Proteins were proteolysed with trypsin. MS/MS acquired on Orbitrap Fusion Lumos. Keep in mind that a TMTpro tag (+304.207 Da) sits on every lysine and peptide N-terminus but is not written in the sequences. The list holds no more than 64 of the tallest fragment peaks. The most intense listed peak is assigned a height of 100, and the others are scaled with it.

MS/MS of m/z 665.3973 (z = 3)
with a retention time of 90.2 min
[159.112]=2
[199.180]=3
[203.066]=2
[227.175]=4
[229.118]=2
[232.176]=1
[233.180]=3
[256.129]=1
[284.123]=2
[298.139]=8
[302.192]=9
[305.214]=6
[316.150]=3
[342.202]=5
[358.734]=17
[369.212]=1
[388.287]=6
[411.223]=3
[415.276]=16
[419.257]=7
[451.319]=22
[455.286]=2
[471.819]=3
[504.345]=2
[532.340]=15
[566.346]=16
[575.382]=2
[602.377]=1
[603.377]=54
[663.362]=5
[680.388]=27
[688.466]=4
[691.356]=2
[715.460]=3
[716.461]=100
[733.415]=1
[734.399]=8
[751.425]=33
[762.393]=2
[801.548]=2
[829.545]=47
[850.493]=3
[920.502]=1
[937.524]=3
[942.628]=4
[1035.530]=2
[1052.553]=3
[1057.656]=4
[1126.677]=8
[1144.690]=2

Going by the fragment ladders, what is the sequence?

The precursor, m/z 665.3973 with charge state 3+, has neutral mass 1993.170 Da.

The y-ion series, read from the C-terminus, with a start of 19.018 (water plus a proton):
y1 451.319: +432.301 = K(+304.21)
y2 566.346: +115.027 = D
y3 680.388: +114.042 = N
y4 751.425: +71.037 = A
y5 850.493: +99.068 = V
y6 937.524: +87.031 = S
y7 1052.553: +115.029 = D
Interval from the last y ion to the full peptide (MH+): 941.62 = a gap, left open

b series | from N-terminus | start H+ (1.007):
b1 419.257: +418.250 = N with the terminal +304.21
b2 532.340: +113.083 = L/I
b3 603.377: +71.037 = A
b4 716.461: +113.084 = L/I
b5 829.545: +113.084 = L/I
b6 942.628: +113.083 = L/I
b7 1057.656: +115.028 = D
b8 1144.690: +87.034 = S

NLALLLDSVANDK, calculated mass 1993.170 Da, is the peptide that was matched. Telling L from I takes more than these masses.

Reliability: high, 99%
Explained peaks: [(199.180, "internal LL-CO"), (203.066, "internal DS"), (227.175, "internal LL"), (229.118, "internal LD"), (298.139, "internal LDS-H2O"), (305.214, "whole tag"), (316.150, "internal LDS"), (342.202, "internal LLD"), (419.257, "b1"), (451.319, "y1"), (455.286, "internal LLLD"), (504.345, "a2"), (532.340, "b2"), (566.346, "y2"), (575.382, "a3"), (603.377, "b3"), (663.362, "y3-NH3"), (680.388, "y3"), (688.466, "a4"), (716.461, "b4"), (733.415, "y4-H2O"), (734.399, "y4-NH3"), (751.425, "y4"), (801.548, "a5"), (829.545, "b5"), (850.493, "y5"), (920.502, "y6-NH3"), (937.524, "y6"), (942.628, "b6"), (1035.530, "y7-NH3"), (1052.553, "y7"), (1057.656, "b7"), (1126.677, "b8-H2O"), (1144.690, "b8")]